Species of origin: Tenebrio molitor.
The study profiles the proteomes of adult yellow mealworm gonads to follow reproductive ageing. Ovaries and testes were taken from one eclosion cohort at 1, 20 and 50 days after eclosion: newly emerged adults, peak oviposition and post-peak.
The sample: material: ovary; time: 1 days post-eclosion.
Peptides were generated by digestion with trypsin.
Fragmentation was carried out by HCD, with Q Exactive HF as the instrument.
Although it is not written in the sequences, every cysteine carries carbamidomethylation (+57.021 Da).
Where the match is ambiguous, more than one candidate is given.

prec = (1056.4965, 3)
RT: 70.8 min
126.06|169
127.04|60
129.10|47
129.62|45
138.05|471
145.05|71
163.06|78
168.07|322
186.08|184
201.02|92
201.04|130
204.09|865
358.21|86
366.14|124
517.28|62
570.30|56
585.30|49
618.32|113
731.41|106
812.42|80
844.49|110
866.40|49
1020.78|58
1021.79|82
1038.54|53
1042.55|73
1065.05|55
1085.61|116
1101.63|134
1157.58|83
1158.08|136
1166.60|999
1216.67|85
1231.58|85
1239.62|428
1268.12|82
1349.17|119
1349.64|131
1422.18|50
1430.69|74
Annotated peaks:
517.28,y5
618.32,y6
731.41,y7
844.49,y8
1101.63,y11
1216.67,y12
585.30,b5
138.05,HexNAc fragment
168.07,HexNAc-2H2O
186.08,HexNAc-H2O
204.09,HexNAc
366.14,HexHexNAc
1065.05,Y0^2
1166.60,Y1^2
1239.62,Y1+Fuc^2
1268.12,Y2^2
1349.17,Y3^2
Peptide call: NRN(+1038.38)ISVNDDGSILITSPTGR
Certainty: very likely
Alternatives: none close
Molecular formula: C127H215N31O62
Precursor error: +1.7 ppm
Share of listed intensity explained: 69%
Backbone bonds with an ion: 7 of 19
Measured neutral mass: 3166.468 Da
Order taken from the database: N1-S5, V6-D8, G10-I12, S16-R20